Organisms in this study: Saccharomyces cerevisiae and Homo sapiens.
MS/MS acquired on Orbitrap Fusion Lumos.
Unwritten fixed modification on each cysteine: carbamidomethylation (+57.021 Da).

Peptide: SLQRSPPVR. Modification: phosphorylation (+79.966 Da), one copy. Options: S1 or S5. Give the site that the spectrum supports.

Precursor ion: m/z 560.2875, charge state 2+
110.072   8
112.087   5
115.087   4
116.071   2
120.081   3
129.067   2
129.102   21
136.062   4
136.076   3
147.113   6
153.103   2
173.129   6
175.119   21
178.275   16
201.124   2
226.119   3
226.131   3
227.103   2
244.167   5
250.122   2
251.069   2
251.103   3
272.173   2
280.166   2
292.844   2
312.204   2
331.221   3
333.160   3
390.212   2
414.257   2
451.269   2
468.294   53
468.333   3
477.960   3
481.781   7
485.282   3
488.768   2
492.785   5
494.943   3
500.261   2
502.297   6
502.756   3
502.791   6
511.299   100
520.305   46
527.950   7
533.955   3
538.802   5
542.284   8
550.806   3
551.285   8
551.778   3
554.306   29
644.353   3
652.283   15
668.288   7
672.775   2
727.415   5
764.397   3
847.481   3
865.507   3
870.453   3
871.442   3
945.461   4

Modified at S5: SLQRS(+79.97)PPVR. A modification at S5 accounts for b2 at 201.124 and b4 at 485.282, whereas one at S1 does not.

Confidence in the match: 99%
Assigned peaks: 175.119 y1 | 468.294 y4 | 201.124 b2 | 485.282 b4 | 652.283 b5 | 945.461 b8 | 451.269 y4-NH3 | 554.306 b5-H3PO4 | 847.481 b8-H3PO4 | 173.129 a2 | 511.299 precursor-H3PO4++ | 551.285 precursor-H2O++ | 551.778 precursor-NH3++ | 112.087 immonium R-NH3